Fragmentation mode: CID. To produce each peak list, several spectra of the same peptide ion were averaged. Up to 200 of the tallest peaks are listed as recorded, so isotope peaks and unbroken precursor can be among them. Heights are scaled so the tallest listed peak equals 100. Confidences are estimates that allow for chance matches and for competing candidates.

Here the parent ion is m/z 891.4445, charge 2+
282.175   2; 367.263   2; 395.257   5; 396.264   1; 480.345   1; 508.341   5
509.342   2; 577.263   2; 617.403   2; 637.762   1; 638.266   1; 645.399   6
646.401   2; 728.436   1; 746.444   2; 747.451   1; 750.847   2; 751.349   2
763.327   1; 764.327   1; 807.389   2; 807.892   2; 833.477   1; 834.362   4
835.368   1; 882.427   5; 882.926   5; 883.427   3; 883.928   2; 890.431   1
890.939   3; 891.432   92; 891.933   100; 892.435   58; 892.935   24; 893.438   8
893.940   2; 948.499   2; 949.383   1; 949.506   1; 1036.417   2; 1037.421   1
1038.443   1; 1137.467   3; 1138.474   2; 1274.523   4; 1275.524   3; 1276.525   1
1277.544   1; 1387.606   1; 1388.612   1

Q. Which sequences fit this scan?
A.
1) PAILLHTSDAGESWER	0.99

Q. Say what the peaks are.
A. 577.26 is y4, 763.33 is y6, 834.36 is y7, 949.38 is y8, 1036.42 is y9, 1137.47 is y10, 1274.52 is y11, 637.76 is y11 2+, 1387.61 is y12, 750.85 is y13 2+, 807.39 is y14 2+, 282.18 is b3, 395.26 is b4, 508.34 is b5, 645.40 is b6, 746.44 is b7, 833.48 is b8, 948.50 is b9, 728.44 is b7-H2O, 367.26 is a4, 480.35 is a5, 617.40 is a6, 882.43 is parent-H2O 2+, 891.43 is parent 2+, 396.26 is b4 iso1, 509.34 is b5 iso1, 638.27 is y11 2+ iso1, 646.40 is b6 iso1, 747.45 is b7 iso1, 751.35 is y13 2+ iso1, 764.33 is y6 iso1, 807.89 is y14 2+ iso1, 835.37 is y7 iso1, 882.93 is parent-H2O 2+ iso1, 883.43 is parent-H2O 2+ iso2, 883.93 is parent-H2O 2+ iso3, 891.93 is parent 2+ iso1, 892.44 is parent 2+ iso2, 892.94 is parent 2+ iso3, 949.51 is b9 iso1, 1037.42 is y9 iso1, 1138.47 is y10 iso1, 1275.52 is y11 iso1, 1276.53 is y11 iso2, 1277.54 is y11 iso3, 1388.61 is y12 iso1